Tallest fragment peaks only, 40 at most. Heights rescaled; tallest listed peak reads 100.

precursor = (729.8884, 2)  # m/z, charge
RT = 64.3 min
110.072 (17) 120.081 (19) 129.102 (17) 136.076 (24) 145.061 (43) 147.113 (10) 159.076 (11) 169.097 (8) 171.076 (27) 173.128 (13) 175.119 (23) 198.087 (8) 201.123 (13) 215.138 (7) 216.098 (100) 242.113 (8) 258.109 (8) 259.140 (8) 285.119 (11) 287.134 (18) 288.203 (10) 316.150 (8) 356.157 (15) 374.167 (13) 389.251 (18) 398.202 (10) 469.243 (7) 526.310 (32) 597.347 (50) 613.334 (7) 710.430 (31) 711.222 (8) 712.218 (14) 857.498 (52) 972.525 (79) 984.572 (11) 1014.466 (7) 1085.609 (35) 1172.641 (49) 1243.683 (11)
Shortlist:
1) SGAASLDFLAHTLR - confident
Modifications: none
Calculated mass: 1457.7627 Da
Bonds covered: 12 of 13
Observed mass: 1457.762 Da
Fragment ions:
ion	m/z
immonium H	110.072
immonium F	120.081
b2	145.061
internal-AS	159.076
internal-SL-CO	173.128
y1	175.119
b3-H2O	198.087
internal-SL	201.123
internal-TL	215.138
b3	216.098
a4	259.140
b4	287.134
y2	288.203
internal-SLD	316.150
b5-H2O	356.157
b5	374.167
y3	389.251
b6-H2O	469.243
y4	526.310
y5	597.347
y11-H2O^2+	613.334
y6	710.430
y7	857.498
y8	972.525
y9	1085.609
y10	1172.641
y11	1243.683

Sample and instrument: This sample is of Drosophila melanogaster origin. The proteins underwent trypsin digestion. Instrument = Q Exactive; fragmentation = HCD.